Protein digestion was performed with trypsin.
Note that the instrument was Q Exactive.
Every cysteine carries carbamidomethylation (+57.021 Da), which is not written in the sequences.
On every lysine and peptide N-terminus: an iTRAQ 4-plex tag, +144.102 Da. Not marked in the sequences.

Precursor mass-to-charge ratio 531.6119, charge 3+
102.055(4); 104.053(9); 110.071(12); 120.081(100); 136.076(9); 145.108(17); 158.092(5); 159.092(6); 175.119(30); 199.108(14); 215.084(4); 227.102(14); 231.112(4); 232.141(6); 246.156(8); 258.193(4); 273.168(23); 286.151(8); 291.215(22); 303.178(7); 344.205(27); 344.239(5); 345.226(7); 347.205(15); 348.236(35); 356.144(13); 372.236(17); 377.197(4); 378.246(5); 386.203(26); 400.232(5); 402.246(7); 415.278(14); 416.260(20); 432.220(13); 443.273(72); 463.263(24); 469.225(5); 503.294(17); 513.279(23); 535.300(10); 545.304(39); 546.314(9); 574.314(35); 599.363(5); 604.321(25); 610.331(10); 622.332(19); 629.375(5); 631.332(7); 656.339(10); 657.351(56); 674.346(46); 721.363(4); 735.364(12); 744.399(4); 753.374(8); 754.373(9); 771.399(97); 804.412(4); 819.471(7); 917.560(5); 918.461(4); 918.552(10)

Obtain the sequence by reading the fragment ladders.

The precursor ion at m/z 531.6119 carries charge 3+, so its neutral mass is 1591.814 Da.

y series read C-terminus first; origin at water plus a proton (19.018):
y1 175.119: +156.101 = R
y2 303.178: +128.059 = Q
y3 416.260: +113.082 = L/I
y4 545.304: +129.044 = E
y5 674.346: +129.042 = E
y6 771.399: +97.053 = P
y7 918.461: +147.062 = F
Mass difference, last y ion to MH+: 674.36 = a gap, left open

b ladder, starting at 1.007 for a proton, read from the N-terminus:
b1 273.168: +272.161 = Q with the terminal +144.10
b2 344.205: +71.037 = A
b3 443.273: +99.068 = V
b4 574.314: +131.041 = M

Between the cleavages of b 574.314 and y 918.461, by the precursor mass: 101.05 = T

matched_peptide = QAVMTFPEELQR; calculated_mass = 1591.815 Da. The masses do not tell L from I, so that choice is not read from the ladders.

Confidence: near certain, 99%
Marked peaks: 120.081 is immonium F; 771.399 is y(6); 443.273 is b(3); 657.351 is b(5)-H2O; 674.346 is y(5); 545.304 is y(4); 574.314 is b(4); 175.119 is y(1); 344.205 is b(2); 386.203 is y(6)++; 273.168 is b(1); 416.260 is y(3); 145.108 is cleaved tag; 199.108 is int. PE-CO; 227.102 is int. PE; 415.278 is a(3); 356.144 is int. PEE; 656.339 is y(5)-H2O; 754.373 is y(6)-NH3; 104.053 is immonium M; 286.151 is y(2)-NH3; 303.178 is y(2); 158.092 is y(1)-NH3; 102.055 is immonium E; 377.197 is y(6)-H2O++; 804.412 is b(6)-H2O; 918.461 is y(7)